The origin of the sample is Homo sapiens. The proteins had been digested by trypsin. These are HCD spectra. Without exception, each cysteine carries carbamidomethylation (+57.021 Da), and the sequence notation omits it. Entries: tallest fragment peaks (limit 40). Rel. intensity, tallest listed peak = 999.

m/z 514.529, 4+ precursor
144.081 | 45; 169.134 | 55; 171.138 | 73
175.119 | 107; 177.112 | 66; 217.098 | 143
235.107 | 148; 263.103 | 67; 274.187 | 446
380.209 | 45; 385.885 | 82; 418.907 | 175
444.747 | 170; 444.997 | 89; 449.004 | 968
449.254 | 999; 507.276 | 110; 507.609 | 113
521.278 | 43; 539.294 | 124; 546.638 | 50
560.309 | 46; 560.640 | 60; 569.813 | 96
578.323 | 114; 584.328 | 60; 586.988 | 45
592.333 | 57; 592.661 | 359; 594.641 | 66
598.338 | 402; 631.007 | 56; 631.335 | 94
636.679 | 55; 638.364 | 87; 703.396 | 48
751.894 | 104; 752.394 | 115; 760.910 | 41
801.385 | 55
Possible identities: {"FDPVRGEVPPRYPRDVR": "90%"}
Theoretical neutral mass: 2054.0810 Da | Explained intensity: 66% | Bond coverage: 6 of 16 | Observed mass: 2054.087 Da | Stretches of unproven order: P3-E7, P9-D15
Fragment annotation: {"175.119": "y1", "274.187": "y2", "578.323": "y9++", "385.885": "y9+++", "418.907": "y10+++", "598.338": "y15+++", "449.004": "y15++++", "636.679": "y16+++", "263.103": "b2", "801.385": "b7", "594.641": "b15+++", "521.278": "y8-NH3++", "569.813": "y9-NH3++", "235.107": "a2", "539.294": "internal PVRGE", "638.364": "internal PVRGEV", "449.254": "y15++++ 13C"}